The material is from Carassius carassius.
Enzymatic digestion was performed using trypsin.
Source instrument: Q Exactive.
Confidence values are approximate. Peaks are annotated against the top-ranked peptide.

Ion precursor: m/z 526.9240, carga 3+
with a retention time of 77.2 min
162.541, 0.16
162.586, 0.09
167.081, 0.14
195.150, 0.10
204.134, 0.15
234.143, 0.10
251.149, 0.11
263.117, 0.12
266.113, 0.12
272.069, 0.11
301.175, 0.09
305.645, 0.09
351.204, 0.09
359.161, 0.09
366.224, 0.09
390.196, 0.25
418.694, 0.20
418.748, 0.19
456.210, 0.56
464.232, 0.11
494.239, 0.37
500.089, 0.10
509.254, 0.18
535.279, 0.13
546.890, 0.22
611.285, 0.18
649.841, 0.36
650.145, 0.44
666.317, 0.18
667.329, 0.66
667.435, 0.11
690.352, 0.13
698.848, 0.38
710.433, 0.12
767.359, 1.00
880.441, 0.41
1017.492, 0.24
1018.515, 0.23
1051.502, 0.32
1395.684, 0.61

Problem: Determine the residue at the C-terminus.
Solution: Lysine [K].

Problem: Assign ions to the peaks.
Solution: {"234.143": "y2", "301.175": "b6-98(2+)", "351.204": "b4-98", "464.232": "y4", "509.254": "y9(2+)", "535.279": "y5", "649.841": "y12(2+)", "666.317": "y6", "767.359": "y7", "880.441": "y8", "1017.492": "y9"}

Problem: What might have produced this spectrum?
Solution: IS[Phospho]PAIHITMAETSK - confident

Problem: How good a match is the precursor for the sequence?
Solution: The computed m/z is 526.9248; the error is therefore -1.4 ppm.

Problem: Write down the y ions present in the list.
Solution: y2, y4, y5, y6, y7, y8, y9 and y12.

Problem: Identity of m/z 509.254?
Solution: m/z 509.254 is labelled y9(2+), which refers to the last 9 residues (HITMAETSK), charge 2+.